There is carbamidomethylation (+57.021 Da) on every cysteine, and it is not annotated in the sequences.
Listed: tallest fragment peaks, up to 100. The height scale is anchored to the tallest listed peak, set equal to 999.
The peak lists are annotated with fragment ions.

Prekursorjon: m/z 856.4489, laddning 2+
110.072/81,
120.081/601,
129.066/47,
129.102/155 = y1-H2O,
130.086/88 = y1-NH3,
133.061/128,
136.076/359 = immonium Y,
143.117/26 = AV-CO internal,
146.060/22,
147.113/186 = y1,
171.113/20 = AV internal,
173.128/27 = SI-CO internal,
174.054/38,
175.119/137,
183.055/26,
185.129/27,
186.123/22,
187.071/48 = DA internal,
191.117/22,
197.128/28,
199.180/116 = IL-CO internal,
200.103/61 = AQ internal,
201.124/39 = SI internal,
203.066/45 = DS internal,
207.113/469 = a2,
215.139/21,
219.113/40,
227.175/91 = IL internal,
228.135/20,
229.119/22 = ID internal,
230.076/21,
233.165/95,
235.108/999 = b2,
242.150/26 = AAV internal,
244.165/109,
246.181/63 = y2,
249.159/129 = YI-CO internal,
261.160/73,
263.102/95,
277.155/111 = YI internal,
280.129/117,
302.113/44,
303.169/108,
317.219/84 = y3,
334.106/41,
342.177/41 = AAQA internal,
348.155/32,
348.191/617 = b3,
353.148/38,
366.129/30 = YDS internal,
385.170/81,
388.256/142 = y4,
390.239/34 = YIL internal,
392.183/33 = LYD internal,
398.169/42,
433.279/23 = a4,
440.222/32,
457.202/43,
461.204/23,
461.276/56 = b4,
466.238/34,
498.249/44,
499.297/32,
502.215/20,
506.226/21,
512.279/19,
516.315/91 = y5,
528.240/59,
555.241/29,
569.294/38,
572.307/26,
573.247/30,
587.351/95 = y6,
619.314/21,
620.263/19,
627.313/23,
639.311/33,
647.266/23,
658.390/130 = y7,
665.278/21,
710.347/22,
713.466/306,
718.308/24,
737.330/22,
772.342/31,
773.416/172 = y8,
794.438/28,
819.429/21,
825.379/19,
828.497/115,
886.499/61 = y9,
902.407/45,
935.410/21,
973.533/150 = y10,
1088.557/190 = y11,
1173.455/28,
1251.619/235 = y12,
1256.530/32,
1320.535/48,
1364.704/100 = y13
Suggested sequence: AYILYDSIDAAQAAVK [secure]
PTMs: none
Matched intensity: 60%
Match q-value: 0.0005
Specificity: one end was not made by the enzyme

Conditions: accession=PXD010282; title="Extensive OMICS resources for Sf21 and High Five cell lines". The study's record names Spodoptera frugiperda and Trichoplusia ni. Enzyme used for proteolysis: trypsin. Processing: isotope clusters collapsed and converted to charge 1; other peaks left as measured.